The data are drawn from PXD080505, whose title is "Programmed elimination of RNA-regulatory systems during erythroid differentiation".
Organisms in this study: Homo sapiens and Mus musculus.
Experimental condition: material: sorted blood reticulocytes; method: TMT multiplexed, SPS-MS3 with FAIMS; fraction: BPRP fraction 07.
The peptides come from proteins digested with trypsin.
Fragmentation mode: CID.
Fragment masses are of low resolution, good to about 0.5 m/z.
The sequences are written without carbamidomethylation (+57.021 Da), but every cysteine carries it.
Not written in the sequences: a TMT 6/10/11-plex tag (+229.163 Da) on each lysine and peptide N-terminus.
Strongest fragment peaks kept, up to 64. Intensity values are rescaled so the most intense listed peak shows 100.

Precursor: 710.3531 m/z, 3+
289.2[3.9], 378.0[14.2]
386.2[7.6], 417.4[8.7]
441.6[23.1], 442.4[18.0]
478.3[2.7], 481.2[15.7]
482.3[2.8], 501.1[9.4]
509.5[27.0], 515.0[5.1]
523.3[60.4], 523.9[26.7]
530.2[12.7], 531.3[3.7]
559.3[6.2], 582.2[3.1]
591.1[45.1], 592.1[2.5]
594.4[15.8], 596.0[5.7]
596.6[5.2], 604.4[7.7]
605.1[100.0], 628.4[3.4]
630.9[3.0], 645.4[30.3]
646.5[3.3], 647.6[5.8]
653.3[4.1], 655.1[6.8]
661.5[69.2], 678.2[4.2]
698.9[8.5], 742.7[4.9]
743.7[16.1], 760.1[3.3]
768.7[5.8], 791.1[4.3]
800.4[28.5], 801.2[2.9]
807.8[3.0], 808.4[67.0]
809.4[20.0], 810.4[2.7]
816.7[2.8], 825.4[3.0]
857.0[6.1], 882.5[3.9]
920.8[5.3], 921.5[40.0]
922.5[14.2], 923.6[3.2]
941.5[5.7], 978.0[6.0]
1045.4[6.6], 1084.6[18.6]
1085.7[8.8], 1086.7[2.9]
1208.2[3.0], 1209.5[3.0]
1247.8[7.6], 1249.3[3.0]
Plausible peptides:
1. NHICQYYIYDLQNR - very strong
PTMs: only the fixed ones
Formula: C92[13C]4H142N25[15N]O27S
Error: +0.5 ppm
Explained intensity: 67%
From protein: Structural maintenance of chromosomes protein 4 (Smc4, Q8CG47)
Observed mass: 2128.037 Da
Residues whose order the peaks leave open: N1-H2
Assignments: y2 = 289.2, y3 = 417.4, y4 = 530.2, y5 = 645.4, y6 = 808.4, y7 = 921.5, y8 = 1084.6, b2 = 481.2, b3 = 594.4, b4^2 = 378.0, b5 = 882.5, b5^2 = 441.6, b6 = 1045.4, b6^2 = 523.3, b7^2 = 605.1, b8^2 = 661.5, b10^2 = 800.4, b11^2 = 857.0, b13^2 = 978.0, b2 M+1 = 482.3, y4 M+1 = 531.3, y5 M+1 = 646.5, y6 M+1 = 809.4, y7 M+1 = 922.5, y8 M+1 = 1085.7